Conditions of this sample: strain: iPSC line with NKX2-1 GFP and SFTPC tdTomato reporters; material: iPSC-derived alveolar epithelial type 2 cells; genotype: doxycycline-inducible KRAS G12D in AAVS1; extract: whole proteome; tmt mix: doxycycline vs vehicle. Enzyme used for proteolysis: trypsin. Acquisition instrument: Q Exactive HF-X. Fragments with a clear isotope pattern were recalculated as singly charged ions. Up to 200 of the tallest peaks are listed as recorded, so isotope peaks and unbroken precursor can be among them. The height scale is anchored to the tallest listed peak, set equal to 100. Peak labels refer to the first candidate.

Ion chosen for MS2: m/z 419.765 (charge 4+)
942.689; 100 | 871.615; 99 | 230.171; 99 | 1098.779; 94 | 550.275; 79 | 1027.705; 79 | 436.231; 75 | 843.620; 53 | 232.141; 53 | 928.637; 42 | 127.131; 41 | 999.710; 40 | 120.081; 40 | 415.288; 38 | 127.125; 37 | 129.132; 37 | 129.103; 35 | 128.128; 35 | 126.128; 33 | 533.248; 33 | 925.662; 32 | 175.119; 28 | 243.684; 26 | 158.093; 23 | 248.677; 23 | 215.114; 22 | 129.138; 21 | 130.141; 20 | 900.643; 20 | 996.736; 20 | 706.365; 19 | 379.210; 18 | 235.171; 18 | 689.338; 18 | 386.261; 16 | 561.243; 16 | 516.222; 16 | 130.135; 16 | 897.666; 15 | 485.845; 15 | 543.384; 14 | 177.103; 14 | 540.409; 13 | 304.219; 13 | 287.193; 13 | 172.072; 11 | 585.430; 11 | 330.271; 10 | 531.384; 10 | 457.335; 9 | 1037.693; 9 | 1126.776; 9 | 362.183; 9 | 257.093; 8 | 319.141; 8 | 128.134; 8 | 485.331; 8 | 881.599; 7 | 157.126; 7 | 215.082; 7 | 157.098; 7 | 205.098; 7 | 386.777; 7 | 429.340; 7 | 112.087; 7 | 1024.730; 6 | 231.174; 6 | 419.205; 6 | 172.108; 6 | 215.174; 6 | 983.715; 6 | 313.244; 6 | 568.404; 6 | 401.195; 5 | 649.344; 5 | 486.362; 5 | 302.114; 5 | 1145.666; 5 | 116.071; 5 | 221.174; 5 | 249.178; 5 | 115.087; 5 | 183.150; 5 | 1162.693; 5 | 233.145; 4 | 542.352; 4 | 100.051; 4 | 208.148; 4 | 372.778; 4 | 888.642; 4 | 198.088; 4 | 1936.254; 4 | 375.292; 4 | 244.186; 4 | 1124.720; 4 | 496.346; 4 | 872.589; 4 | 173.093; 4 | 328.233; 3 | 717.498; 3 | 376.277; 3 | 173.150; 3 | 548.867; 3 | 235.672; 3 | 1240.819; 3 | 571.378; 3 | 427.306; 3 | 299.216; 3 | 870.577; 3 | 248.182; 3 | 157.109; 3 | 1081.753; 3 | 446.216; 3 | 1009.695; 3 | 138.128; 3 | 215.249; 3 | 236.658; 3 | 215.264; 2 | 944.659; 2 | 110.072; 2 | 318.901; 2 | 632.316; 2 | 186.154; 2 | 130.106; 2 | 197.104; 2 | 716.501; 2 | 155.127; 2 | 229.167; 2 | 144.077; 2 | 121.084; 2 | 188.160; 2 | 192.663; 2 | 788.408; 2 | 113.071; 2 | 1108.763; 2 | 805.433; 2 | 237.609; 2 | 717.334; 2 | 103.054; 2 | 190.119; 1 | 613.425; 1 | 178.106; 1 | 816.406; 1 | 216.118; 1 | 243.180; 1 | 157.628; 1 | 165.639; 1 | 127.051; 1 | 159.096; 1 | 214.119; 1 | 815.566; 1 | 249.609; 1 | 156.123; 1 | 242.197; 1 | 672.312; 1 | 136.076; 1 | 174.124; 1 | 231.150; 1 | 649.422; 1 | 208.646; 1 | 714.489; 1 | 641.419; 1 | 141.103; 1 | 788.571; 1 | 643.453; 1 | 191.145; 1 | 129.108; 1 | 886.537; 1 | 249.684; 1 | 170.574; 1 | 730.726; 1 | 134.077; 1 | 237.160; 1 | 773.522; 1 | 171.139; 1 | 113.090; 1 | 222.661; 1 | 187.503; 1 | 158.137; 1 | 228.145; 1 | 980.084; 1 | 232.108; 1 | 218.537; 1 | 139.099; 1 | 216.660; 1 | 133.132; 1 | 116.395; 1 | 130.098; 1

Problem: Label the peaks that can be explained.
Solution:
m/z 871.615: b4
m/z 230.171: whole tag
m/z 1098.779: a7
m/z 550.275: y5
m/z 1027.705: b6
m/z 436.231: y4
m/z 843.620: a4
m/z 232.141: y2
m/z 127.131: tag reporter
m/z 999.710: a6
m/z 120.081: immonium F
m/z 415.288: b2
m/z 127.125: tag reporter
m/z 129.132: tag reporter
m/z 129.103: VG-28 internal
m/z 128.128: tag reporter
m/z 126.128: tag reporter
m/z 533.248: y5-17
m/z 175.119: y1
m/z 158.093: y1-17
m/z 248.677: b3-18(2+)
m/z 215.114: y2-17
m/z 129.138: tag reporter
m/z 130.141: tag reporter
m/z 706.365: y7
m/z 379.210: y3
m/z 689.338: y7-17
m/z 130.135: tag reporter
m/z 485.845: b5(2+)
m/z 177.103: GF-28 internal
m/z 172.072: NG internal
m/z 457.335: K(+229.16)V internal
m/z 1126.776: b7
m/z 362.183: y3-17
m/z 319.141: NGF internal
m/z 128.134: tag reporter
m/z 157.098: VG internal
m/z 205.098: GF internal
m/z 429.340: K(+229.16)V-28 internal
m/z 112.087: immonium R-17
m/z 231.174: whole tag isotope
m/z 649.344: y6
m/z 486.362: a3
m/z 1145.666: y9-17
m/z 249.178: b3-18(2+) isotope
m/z 1162.693: y9
m/z 233.145: y2 isotope
m/z 208.148: b2(2+)
m/z 496.346: b3-18
m/z 1240.819: b8
m/z 427.306: b4-18(2+)
m/z 157.109: y1-18
m/z 1009.695: b6-18
m/z 632.316: y6-17
m/z 144.077: NG-28 internal
m/z 121.084: immonium F isotope
m/z 788.408: y8-17
m/z 1108.763: b7-18
m/z 805.433: y8
m/z 613.425: VK(+229.16)VG internal
m/z 178.106: GF-28 internal isotope
m/z 159.096: y1-17 isotope
m/z 214.119: VN internal
m/z 649.422: b9(2+)
m/z 113.090: immonium R-17 isotope

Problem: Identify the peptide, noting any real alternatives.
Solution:
  GK(+229.16)VK(+229.16)VGVNGFGR, near certain, 99%

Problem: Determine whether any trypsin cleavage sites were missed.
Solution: It contains 2, located after K2 and K4.